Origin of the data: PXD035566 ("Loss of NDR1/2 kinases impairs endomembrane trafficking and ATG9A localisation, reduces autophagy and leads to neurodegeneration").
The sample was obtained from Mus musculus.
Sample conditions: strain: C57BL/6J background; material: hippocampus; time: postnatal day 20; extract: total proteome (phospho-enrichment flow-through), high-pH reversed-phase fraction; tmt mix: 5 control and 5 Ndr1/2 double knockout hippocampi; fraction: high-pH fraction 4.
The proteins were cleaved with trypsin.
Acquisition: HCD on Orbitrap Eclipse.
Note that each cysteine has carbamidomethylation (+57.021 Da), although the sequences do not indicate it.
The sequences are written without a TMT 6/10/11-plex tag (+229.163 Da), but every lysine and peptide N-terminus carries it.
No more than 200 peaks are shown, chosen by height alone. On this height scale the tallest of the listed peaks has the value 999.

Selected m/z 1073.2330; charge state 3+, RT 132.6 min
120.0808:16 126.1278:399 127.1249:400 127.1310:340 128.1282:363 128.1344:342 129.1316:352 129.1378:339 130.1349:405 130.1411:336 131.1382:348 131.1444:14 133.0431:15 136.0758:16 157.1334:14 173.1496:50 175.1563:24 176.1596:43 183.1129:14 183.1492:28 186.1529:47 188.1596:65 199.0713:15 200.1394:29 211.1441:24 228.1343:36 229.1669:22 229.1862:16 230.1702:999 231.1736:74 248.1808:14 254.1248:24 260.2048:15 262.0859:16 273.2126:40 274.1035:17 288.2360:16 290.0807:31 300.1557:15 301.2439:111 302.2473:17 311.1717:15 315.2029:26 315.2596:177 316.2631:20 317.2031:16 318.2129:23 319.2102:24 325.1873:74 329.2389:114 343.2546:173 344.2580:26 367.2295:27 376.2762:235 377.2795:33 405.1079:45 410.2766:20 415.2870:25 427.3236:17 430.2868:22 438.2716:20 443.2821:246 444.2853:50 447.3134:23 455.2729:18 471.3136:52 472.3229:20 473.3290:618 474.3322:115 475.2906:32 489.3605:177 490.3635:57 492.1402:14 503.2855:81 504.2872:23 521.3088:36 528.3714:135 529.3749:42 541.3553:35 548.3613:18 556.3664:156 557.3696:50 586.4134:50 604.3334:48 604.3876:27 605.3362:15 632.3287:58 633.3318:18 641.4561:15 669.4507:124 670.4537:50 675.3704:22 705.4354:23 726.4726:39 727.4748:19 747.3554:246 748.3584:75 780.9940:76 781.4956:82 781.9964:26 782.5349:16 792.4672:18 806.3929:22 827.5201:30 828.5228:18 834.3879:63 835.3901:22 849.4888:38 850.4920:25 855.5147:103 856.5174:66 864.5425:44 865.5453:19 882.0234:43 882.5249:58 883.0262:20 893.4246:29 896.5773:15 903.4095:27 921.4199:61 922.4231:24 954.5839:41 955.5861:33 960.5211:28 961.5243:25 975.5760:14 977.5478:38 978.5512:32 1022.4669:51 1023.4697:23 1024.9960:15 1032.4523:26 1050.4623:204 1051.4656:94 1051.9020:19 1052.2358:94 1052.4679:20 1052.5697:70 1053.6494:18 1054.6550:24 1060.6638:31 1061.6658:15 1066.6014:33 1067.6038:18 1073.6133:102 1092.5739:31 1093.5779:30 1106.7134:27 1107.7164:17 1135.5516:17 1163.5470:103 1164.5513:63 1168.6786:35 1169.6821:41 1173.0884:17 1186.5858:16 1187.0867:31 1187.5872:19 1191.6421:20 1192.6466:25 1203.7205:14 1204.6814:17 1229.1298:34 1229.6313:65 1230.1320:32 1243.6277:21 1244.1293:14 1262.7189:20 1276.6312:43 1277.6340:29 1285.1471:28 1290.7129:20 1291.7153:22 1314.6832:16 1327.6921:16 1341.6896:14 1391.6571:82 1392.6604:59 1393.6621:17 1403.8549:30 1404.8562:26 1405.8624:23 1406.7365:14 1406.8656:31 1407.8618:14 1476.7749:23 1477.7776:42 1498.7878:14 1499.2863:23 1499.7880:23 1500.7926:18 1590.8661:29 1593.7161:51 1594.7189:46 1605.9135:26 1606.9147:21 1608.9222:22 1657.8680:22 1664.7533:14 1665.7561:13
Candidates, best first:
#1 ICEDSSELLDSDALNRPLNIM(ox)IPK (99%)
Calculated mass: 3216.6776 Da
Backbone bonds with an ion: 17 of 23
Protein: Transportin-2 (Tnpo2, Q99LG2)
Position in protein: 153-176
Precursor neutral mass: 3216.677 Da
Assigned peaks: y1 (376.2762); y2 (473.3290); y3 (586.4134); y4^2+ (367.2295); b1 (343.2546); b2 (503.2855); b3 (632.3287); b4 (747.3554); b5 (834.3879); b6 (921.4199); b7 (1050.4623); b8 (1163.5470); b9 (1276.6312); b10 (1391.6571); b12 (1593.7161); b13 (1664.7533); b19^2+ (1186.5858); y5-64 (782.5349); y6-64 (896.5773); y8-64 (1106.7134); b6-18 (903.4095); b7-18 (1032.4523); a1 (315.2596); a2 (475.2906); a3 (604.3334); a5 (806.3929); a6 (893.4246); a7 (1022.4669); a8 (1135.5516); precursor-64^3+ (1051.9020); int(SDA) (274.1035); int(DAL) (300.1557); int(PLN) (325.1873); int(CED) (405.1079); int(PLNI) (438.2716); int(ALNR) (455.2729); int(CEDS) (492.1402); Imm-C(cam) (133.0431); cleaved tag (230.1702); reporter ion (126.1278); reporter ion (127.1249); reporter ion (127.1310); reporter ion (128.1282); reporter ion (128.1344); reporter ion (129.1316); reporter ion (129.1378); reporter ion (130.1349); reporter ion (130.1411); reporter ion (131.1382); reporter ion (131.1444); cleaved tag iso1 (231.1736); a1 iso1 (316.2631); b1 iso1 (344.2580); y1 iso1 (377.2795); y2 iso1 (474.3322); b2 iso1 (504.2872); a3 iso1 (605.3362); b3 iso1 (633.3318); b4 iso1 (748.3584); b5 iso1 (835.3901); b6 iso1 (922.4231); a7 iso1 (1023.4697); b7 iso1 (1051.4656); b7 iso2 (1052.4679); y8-64 iso1 (1107.7164); b8 iso1 (1164.5513); b19^2+ iso1 (1187.0867); b19^2+ iso2 (1187.5872); b9 iso1 (1277.6340); b10 iso1 (1392.6604); b10 iso2 (1393.6621); b12 iso1 (1594.7189); b13 iso1 (1665.7561)
Looks chimeric with: VNIIGEVVDQGSTDLK/2 at m/z 1073.11, with b2 (443.2821); y2 (489.3605); b3 (556.3664); y3 (604.3876); b4 (669.4507); y4 (705.4354); b5 (726.4726); y5 (792.4672); y6 (849.4888); b6 (855.5147); b7 (954.5839); y7 (977.5478); b8 (1053.6494); y8 (1092.5739); b9 (1168.6786); y9 (1191.6421); y10 (1290.7129); y12 (1476.7749)